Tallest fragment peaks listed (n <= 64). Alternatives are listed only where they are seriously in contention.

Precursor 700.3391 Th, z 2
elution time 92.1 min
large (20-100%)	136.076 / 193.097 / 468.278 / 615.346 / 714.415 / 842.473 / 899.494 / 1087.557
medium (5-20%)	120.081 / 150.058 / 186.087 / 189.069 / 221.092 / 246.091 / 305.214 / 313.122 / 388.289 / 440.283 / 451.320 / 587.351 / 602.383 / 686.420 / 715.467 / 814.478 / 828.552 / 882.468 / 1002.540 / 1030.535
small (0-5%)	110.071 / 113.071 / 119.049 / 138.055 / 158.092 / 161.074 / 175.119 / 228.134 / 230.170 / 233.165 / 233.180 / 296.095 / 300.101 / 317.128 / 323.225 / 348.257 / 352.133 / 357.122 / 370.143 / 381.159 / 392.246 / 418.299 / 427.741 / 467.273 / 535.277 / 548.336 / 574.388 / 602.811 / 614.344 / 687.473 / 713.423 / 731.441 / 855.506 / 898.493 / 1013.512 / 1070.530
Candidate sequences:
1. [TMTpro]-YFVQGMGYM - 99%
Modifications: a TMTpro tag on the N-terminus; Elemental formula: C59[13C]7H95N11[15N]2O16S2; Theoretical neutral mass: 1398.6637 Da; Precursor mass error: -0.0 ppm; Intensity explained: 85%; Bonds covered: 8 of 8; Neutral mass: 1398.664 Da; Specificity: one end was not made by the enzyme
Annotated peaks:
- 120.08: imm(F)
- 136.08: imm(Y)
- 150.06: y1
- 158.09: internal-QG-CO
- 161.07: internal-GM-CO
- 186.09: internal-QG
- 189.07: internal-GM
- 193.10: internal-GY-CO
- 221.09: internal-GY
- 228.13: internal-VQ
- 246.09: internal-GMG
- 305.21: cleaved tag
- 313.12: y2
- 317.13: internal-QGM
- 352.13: y3-H2O
- 370.14: y3
- 440.28: a1
- 468.28: b1
- 587.35: a2
- 615.35: b2
- 686.42: a3
- 714.42: b3
- 814.48: a4
- 842.47: b4
- 882.47: b5-NH3
- 899.49: b5
- 1002.54: a6
- 1013.51: b6-NH3
- 1030.54: b6
- 1070.53: b7-NH3
- 1087.56: b7

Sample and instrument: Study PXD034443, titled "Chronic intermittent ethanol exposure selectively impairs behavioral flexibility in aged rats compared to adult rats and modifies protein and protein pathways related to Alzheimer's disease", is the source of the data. The material is from Rattus norvegicus. Sample details: material: hippocampus; time: aged (70 weeks old at start); tmt mix: ethanol gavage and water gavage rats; fraction: 12. Digestion enzyme: trypsin. Instrument = Q Exactive HF.